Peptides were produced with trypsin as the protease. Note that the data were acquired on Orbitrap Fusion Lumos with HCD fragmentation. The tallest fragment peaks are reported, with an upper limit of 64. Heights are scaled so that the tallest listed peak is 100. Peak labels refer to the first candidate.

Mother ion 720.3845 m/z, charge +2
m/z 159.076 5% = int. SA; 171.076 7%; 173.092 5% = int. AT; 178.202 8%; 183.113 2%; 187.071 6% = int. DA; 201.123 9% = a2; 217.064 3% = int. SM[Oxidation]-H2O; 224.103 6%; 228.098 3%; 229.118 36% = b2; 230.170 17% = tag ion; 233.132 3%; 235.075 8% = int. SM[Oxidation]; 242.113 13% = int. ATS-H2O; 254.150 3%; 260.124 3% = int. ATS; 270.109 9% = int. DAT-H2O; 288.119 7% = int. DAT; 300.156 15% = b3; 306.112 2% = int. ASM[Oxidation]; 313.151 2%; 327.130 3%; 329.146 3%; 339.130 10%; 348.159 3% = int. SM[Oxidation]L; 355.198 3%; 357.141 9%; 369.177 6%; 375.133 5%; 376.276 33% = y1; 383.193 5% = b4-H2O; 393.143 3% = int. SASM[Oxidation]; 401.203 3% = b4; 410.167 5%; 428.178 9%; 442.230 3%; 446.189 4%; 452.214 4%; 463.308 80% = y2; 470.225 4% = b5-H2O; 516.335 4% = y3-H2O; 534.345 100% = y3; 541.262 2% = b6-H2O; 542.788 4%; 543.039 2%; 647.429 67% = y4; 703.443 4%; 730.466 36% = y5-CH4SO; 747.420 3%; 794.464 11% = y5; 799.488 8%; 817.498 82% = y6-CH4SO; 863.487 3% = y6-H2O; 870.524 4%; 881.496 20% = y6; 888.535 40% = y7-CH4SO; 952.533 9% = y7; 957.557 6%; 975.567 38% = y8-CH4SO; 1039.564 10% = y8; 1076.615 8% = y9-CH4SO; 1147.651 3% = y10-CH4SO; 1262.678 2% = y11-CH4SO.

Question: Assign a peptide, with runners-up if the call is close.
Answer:
1) IDATSASM[Oxidation]LASK[TMT6plex]: 99%

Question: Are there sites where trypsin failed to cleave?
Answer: No missed cleavages.

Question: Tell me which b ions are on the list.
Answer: b2, b3 and b4.